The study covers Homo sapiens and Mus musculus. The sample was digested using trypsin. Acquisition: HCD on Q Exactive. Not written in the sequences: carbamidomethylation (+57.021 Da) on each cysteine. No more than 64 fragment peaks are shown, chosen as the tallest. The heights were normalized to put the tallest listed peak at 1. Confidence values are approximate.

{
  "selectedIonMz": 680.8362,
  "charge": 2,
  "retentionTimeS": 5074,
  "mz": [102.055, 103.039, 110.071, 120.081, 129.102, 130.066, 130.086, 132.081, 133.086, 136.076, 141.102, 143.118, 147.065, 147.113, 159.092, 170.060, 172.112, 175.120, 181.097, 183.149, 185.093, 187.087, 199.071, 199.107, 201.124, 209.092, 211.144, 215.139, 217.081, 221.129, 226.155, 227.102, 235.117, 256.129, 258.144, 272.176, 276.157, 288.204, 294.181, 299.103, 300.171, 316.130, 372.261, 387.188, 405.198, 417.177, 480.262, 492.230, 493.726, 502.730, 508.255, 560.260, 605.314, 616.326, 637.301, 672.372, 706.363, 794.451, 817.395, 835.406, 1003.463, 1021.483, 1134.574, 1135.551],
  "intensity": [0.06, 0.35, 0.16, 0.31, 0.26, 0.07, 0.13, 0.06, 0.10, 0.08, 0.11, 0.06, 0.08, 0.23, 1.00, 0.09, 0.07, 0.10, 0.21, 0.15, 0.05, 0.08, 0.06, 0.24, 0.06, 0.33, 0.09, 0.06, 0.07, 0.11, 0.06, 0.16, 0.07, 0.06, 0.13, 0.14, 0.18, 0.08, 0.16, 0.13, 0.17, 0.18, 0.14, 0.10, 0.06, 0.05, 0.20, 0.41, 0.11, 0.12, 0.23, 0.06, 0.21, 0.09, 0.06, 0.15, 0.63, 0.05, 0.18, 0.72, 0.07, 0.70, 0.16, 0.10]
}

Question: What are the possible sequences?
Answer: EPIWETLSEEK - secure, 99%

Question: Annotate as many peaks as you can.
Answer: y1 147.11, y2 276.16, y3 405.20, y4 492.23, y5 605.31, y6 706.36, y7 835.41, y8 1021.48, y9 1134.57, b2 227.10, y1-H2O 129.10, y1-NH3 130.09, y2-H2O 258.14, y3-H2O 387.19, y7-H2O 817.40, y8-NH3 2+ 502.73, b2-H2O 209.09, b4-H2O 508.26, b5-H2O 637.30, a1 102.06, a2 199.11, internal PI-CO 183.15, internal SE-H2O 199.07, internal LS 201.12, internal PI 211.14, internal TL 215.14, internal SE 217.08, internal IW-CO 272.18, internal IW 300.17, internal WE 316.13, internal WET 417.18, immonium W 159.09

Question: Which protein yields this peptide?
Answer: Small ribosomal subunit protein uS10m (MRPS10, P82664, Homo sapiens), residues 186 to 196.

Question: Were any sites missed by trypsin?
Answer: None were missed.

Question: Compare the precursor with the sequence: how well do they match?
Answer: Theoretical m/z 680.8352; mass error +1.5 ppm.

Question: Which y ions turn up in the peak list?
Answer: y1, y2, y3, y4, y5, y6, y7, y8 and y9.